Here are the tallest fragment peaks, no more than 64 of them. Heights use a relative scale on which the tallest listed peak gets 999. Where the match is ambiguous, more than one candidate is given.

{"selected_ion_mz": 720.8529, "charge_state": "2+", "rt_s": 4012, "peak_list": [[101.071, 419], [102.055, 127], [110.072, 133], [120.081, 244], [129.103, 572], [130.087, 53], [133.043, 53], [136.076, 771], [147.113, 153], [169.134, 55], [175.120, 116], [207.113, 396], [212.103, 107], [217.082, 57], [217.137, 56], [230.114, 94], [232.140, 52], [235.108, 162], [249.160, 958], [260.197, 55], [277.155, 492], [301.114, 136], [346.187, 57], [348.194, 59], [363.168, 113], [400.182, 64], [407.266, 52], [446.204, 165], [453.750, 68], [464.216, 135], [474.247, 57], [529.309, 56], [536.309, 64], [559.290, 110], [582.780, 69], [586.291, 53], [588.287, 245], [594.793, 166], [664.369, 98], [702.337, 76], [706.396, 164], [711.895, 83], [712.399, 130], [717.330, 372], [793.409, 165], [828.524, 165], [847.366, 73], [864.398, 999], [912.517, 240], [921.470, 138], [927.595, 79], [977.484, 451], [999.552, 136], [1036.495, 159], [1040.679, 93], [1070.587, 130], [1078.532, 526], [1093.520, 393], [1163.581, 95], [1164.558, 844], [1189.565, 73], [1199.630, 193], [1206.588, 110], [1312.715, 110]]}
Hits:
1. SFQTLFENQNGR	99%
Modifications: none; Theoretical neutral mass: 1439.6793 Da; Mass error: +8.3 ppm; Intensity explained: 40%; Cleavages seen: 10 of 11; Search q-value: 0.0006; Measured neutral mass: 1439.691 Da; Termini: one end was not made by the enzyme; Order taken from the database: S1-F2
Peaks accounted for: {"101.071": "imm Q", "102.055": "imm E", "120.081": "imm F", "175.120": "y(1)", "207.113": "a(2)", "232.140": "y(2)", "235.108": "b(2)", "346.187": "y(3)", "363.168": "b(3)", "446.204": "b(4)-H2O", "464.216": "b(4)", "474.247": "y(4)", "559.290": "b(5)-H2O", "588.287": "y(5)", "594.793": "y(10)-H2O++", "717.330": "y(6)", "847.366": "y(7)-NH3", "864.398": "y(7)", "977.484": "y(8)", "1078.532": "y(9)", "1189.565": "y(10)-NH3", "1206.588": "y(10)"}

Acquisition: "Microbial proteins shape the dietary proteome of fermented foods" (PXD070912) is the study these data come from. Protease: trypsin. MS2 spectra: HCD, acquired on Orbitrap Exploris 480.